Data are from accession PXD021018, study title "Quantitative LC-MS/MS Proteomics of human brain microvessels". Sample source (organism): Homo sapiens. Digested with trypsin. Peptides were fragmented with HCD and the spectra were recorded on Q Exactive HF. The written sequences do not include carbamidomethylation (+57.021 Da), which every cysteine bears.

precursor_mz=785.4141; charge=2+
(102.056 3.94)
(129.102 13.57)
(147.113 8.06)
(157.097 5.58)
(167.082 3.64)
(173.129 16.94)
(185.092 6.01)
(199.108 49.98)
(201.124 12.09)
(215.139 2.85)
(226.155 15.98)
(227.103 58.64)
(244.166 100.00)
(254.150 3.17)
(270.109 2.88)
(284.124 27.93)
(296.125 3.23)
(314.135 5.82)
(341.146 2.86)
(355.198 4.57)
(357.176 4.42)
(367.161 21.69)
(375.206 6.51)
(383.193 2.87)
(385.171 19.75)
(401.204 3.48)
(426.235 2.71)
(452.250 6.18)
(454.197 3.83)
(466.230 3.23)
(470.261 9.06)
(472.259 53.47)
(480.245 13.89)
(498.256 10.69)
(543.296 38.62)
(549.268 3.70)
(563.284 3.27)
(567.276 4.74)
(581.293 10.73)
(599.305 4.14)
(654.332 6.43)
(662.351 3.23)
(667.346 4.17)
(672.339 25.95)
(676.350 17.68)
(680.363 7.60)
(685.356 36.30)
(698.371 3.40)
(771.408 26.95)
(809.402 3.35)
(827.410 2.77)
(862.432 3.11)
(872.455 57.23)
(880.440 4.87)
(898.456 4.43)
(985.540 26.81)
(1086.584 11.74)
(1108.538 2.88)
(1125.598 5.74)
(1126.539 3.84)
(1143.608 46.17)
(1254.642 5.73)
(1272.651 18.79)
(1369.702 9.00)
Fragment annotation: 147.113 (y1 +K); 244.166 (y2 +P); 375.206 (y3 +M); 472.259 (y4 +P); 543.296 (y5 +A); 672.339 (y6 +E); 771.408 (y7 +V); 872.455 (y8 +T); 985.540 (y9 +L); 1086.584 (y10 +T); 1143.608 (y11 +G); 1272.651 (y12 +E); 1369.702 (y13 +P); 685.356 (y13++); 201.124 (b2 +LS); 698.371 (b7); 129.102 (y1-H2O); 226.155 (y2-H2O); 654.332 (y6-H2O); 1125.598 (y11-H2O); 1254.642 (y12-H2O); 676.350 (y13-H2O++); 466.230 (b5-H2O); 567.276 (b6-H2O); 680.363 (b7-H2O); 173.129 (a2); 157.097 (SP-CO internal); 167.082 (SP-H2O internal); 185.092 (SP internal); 199.108 (PE-CO internal); 215.139 (TL internal); 227.103 (PE internal); 284.124 (PEG internal); 296.125 (SPE-H2O internal); 314.135 (SPE internal); 385.171 (PEGT internal); 401.204 (EGTL internal); 498.256 (PEGTL internal); 599.305 (PEGTLT internal); 102.056 (immonium E)
Proposed peptides:
1) LSPEGTLTVEAPMPK (confidence 99%)
Mods: none | Formula: C69H116N16O23S | Calculated monoisotopic mass: 1568.8120 Da | Intensity explained: 86% | Protein's organism: Homo sapiens